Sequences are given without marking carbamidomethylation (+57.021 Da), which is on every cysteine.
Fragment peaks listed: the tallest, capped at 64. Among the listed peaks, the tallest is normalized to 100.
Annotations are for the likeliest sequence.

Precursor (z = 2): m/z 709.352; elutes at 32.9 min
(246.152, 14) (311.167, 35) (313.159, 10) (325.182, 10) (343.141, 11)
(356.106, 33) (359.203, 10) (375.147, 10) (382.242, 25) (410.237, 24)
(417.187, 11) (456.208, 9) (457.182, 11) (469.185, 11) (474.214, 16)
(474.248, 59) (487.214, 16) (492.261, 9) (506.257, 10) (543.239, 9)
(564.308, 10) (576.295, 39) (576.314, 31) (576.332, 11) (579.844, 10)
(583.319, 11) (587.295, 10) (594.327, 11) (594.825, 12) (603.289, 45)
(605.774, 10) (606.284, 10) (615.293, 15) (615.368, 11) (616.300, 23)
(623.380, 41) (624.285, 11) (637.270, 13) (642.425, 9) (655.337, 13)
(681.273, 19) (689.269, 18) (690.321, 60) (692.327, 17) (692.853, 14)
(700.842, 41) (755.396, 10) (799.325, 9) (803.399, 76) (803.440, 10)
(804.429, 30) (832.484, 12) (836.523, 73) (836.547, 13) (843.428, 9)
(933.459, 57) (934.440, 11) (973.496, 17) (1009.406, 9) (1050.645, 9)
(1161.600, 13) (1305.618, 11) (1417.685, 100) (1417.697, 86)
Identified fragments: y2 (246.152); y4 (474.248); y5 (603.289); y6 (690.321); y7 (803.399); y9 (973.496); y12(2+) (624.285); b7 (615.293); a7 (587.295); prec-NH3(2+) (700.842); prec (1417.685)
Interpretation: IGCGGGLLSEPMAR (0.99)
Mods: only the fixed ones
Molecular formula: C58H100N18O19S2
Theoretical neutral mass: 1416.6854 Da
Bond coverage: 7 of 13
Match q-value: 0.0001
Organism: Caulobacter vibrioides
Measured neutral mass: 1416.689 Da
Order taken from the database: I1-G2, C3-G5, G6-L7, P11-M12, A13-R14

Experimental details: Organism of origin: Caulobacter vibrioides NA1000. Conditions of this sample: strain: NA1000; medium: PYE. Proteolytic enzyme: trypsin. Source instrument: timsTOF Pro.